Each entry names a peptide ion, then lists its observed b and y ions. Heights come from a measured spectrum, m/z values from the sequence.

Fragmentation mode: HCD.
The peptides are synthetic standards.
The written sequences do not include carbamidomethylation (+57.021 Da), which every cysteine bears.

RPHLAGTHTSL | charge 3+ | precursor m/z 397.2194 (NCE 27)
110.071 [240] "imm(H)"
132.102 [50] "y1"
196.114 [130] "b3 2+"
219.134 [140] "y2"
252.656 [170] "b4 2+"
254.161 [609] "b2"
288.174 [70] "b5 2+"
316.685 [20] "b6 2+"
320.182 [30] "y3"
343.677 [20] "y7 2+"
391.220 [999] "b3"
400.219 [20] "y8 2+"
435.738 [130] "b8 2+"
457.241 [40] "y4"
468.749 [120] "y9 2+"
486.262 [60] "b9 2+"
529.778 [40] "b10 2+"
558.288 [10] "y5"
615.310 [120] "y6"
632.363 [50] "b6"
686.347 [230] "y7"
733.410 [110] "b7"
799.431 [30] "y8"

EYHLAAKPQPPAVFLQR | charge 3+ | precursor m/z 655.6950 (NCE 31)
175.119 [80] "y1"
303.178 [30] "y2"
415.748 [140] "y7 2+"
430.172 [509] "b3"
455.743 [40] "b8 2+"
464.274 [999] "y8 2+"
519.772 [10] "b9 2+"
543.256 [150] "b4"
563.330 [100] "y4"
568.298 [80] "b10 2+"
576.830 [120] "y10 2+"
614.293 [120] "b5"
640.877 [60] "y11 2+"
652.343 [20] "b12 2+"
662.398 [90] "y5"
676.396 [50] "y12 2+"
685.330 [160] "b6"
701.878 [20] "b13 2+"
711.914 [300] "y13 2+"
733.436 [90] "y6"
768.456 [330] "y14 2+"
813.425 [50] "b7"
830.488 [569] "y7"
836.986 [80] "y15 2+"
910.478 [60] "b8"
927.541 [899] "y8"
1038.537 [110] "b9"
1055.600 [40] "y9"
1152.652 [330] "y10"

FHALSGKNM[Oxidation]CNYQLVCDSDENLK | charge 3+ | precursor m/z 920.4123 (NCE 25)
147.113 [72] "y1"
285.135 [999] "b2"
356.172 [478] "b3"
374.240 [58] "y3"
469.256 [116] "b4"
503.282 [116] "y4"
618.309 [58] "y5"
638.782 [72] "b11 2+"
705.341 [130] "y6"
720.313 [101] "b12 2+"
784.343 [304] "b13 2+"
820.368 [188] "y7"
840.885 [319] "b14 2+"
890.419 [217] "b15 2+"
980.399 [724] "y8"
1027.948 [87] "b17 2+"
1079.467 [449] "y9"
1145.990 [116] "y19 2+"
1192.551 [420] "y10"
1202.532 [130] "y20 2+"
1238.051 [188] "y21 2+"
1320.610 [203] "y11"
1483.673 [72] "y12"
1597.716 [58] "y13"

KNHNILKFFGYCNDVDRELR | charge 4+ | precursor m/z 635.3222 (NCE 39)
175.119 [999] "y1"
247.627 [62] "b4 2+"
287.177 [250] "y4 2+"
288.203 [916] "y2"
304.169 [83] "b5 2+"
380.204 [125] "b3"
394.225 [479] "y6 2+"
417.246 [167] "y3"
451.738 [42] "y7 2+"
494.247 [104] "b4"
498.293 [42] "b8 2+"
508.760 [83] "y8 2+"
573.347 [229] "y4"
588.775 [125] "y9 2+"
607.331 [229] "b5"
670.307 [146] "y10 2+"
698.817 [770] "y11 2+"
720.415 [125] "b6"
772.352 [666] "y12 2+"
787.442 [104] "y6"
845.886 [500] "y13 2+"
909.933 [208] "y14 2+"
966.475 [104] "y15 2+"

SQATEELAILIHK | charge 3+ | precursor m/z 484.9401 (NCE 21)
147.113 [20] "y1"
216.098 [280] "b2"
284.172 [20] "y2"
287.135 [40] "b3"
312.216 [20] "y5 2+"
347.734 [20] "y6 2+"
397.256 [30] "y3"
510.340 [60] "y4"
533.319 [40] "y9 2+"
583.843 [160] "y10 2+"
619.361 [999] "y11 2+"
623.424 [70] "y5"
646.268 [30] "b6"
683.390 [10] "y12 2+"
694.461 [80] "y6"
759.352 [20] "b7"
807.545 [20] "y7"
830.389 [20] "b8"
936.588 [10] "y8"

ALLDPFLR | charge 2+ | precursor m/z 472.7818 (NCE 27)
175.119 [30] "y1"
185.128 [440] "b2"
266.666 [190] "y4 2+"
298.213 [50] "b3"
380.721 [10] "y6 2+"
413.239 [50] "b4"
435.271 [20] "y3"
532.324 [999] "y4"
647.351 [390] "y5"
760.435 [689] "y6"
873.519 [10] "y7"

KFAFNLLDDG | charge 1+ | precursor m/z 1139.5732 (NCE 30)
191.066 [49] "y2"
276.171 [148] "b2"
306.093 [49] "y3"
347.208 [321] "b3"
419.177 [111] "y4"
494.276 [641] "b4"
608.319 [358] "b5"
721.403 [999] "b6"
834.487 [839] "b7"
949.514 [629] "b8"
1011.478 [49] "y9"
1064.541 [469] "b9"